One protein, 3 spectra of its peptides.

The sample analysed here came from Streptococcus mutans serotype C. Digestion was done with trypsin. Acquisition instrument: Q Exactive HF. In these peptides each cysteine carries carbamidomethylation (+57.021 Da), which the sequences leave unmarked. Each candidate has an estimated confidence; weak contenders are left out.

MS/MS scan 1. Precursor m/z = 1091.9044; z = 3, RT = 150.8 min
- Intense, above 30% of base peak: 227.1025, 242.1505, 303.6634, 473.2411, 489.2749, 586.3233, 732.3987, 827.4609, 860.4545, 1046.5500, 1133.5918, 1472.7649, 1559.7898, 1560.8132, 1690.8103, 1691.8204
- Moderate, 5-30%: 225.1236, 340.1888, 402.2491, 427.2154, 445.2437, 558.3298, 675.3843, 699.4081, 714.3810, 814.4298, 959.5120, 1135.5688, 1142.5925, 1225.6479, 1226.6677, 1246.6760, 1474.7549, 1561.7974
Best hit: IQPDFLIIDSIQTVMSPEISSVQGSVSQVR, 99%
Labelled peaks:
b2-NH3: 225.12
int. PE: 227.10
b2: 242.15
y3: 402.25
int. SPEI: 427.22
int. PDFL: 473.24
y4: 489.27
int. PDFLI: 586.32
y6: 675.38
int. PDFLII: 699.41
b6: 714.38
y7: 732.40
b7: 827.46
y8: 860.45
y9: 959.51
y10: 1046.55
y11: 1133.59
b10: 1142.59
y12: 1246.68
y14: 1472.76
y15: 1559.79
y16: 1690.81
y16 isotope: 1691.82

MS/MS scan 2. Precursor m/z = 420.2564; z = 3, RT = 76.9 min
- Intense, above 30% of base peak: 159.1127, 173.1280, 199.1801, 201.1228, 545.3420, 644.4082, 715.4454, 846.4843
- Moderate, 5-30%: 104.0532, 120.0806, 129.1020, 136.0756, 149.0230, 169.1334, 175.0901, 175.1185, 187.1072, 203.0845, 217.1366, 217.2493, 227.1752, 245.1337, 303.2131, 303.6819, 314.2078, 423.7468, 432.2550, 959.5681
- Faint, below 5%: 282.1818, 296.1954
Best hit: VSLIMAVLEKR, 99%
Labelled peaks:
immonium M: 104.05
a2: 159.11
int. SL-CO: 173.13
int. MA-CO: 175.09
y1: 175.12
b2: 187.11
int. LI-CO: 199.18
int. SL: 201.12
int. MA: 203.08
int. IM-CO: 217.14
int. LI: 227.18
int. IM: 245.13
b3-H2O: 282.18
int. SLI-H2O: 296.20
y2: 303.21
int. SLI: 314.21
y7^2: 423.75
y3: 432.26
y4: 545.34
y5: 644.41
y6: 715.45
y7: 846.48
y8: 959.57

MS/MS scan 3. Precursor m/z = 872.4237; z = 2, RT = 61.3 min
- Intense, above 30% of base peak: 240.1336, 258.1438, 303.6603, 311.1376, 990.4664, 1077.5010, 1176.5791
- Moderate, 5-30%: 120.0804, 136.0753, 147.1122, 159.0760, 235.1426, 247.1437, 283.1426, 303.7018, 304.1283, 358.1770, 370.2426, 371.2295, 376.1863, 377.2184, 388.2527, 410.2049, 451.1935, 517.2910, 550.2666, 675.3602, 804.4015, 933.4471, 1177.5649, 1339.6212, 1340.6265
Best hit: GTVFYVSGEESAEQIK, 99%
Labelled peaks:
immonium F: 120.08
immonium Y: 136.08
y1: 147.11
b2: 159.08
b3-H2O: 240.13
int. VF: 247.14
b3: 258.14
int. FY-CO: 283.14
int. FY: 311.14
y3-H2O: 370.24
y3-NH3: 371.23
y3: 388.25
int. VFY: 410.20
y4: 517.29
b5-H2O: 550.27
y6: 675.36
y7: 804.40
y8: 933.45
y9: 990.47
y10: 1077.50
y11: 1176.58
y12: 1339.62
y12 isotope: 1340.63

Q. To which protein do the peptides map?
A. DNA repair protein RadA (radA, A0AAX1K1T7).

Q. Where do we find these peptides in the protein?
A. GTVFYVSGEESAEQIK (129-144), IQPDFLIIDSIQTVMSPEISSVQGSVSQVR (175-204), VSLIMAVLEKR (344-354).

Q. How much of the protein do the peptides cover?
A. A total of 57 of 466 residues (12%).